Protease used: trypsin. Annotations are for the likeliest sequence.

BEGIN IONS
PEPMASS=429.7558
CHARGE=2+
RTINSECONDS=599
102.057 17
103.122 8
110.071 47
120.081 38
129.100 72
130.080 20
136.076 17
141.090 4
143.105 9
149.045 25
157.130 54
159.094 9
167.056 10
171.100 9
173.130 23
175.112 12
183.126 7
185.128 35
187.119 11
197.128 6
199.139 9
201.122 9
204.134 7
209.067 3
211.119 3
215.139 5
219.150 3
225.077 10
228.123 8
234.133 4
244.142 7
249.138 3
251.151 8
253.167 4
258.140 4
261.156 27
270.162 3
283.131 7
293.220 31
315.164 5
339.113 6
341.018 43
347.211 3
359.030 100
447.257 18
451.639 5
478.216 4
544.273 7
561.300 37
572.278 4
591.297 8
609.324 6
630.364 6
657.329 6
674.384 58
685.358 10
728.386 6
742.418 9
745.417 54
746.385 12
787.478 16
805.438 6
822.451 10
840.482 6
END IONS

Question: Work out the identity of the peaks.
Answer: 204.134 is y2, 261.156 is y3, 447.257 is y5, 561.300 is y6, 674.384 is y7, 745.417 is y8, 185.128 is b2, 544.273 is y6-NH3, 315.164 is LNS internal

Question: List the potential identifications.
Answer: LALNSVGGK, near certain

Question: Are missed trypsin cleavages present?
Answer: No, none.

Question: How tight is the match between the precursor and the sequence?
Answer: 0.0 ppm, based on a calculated m/z of 429.7558.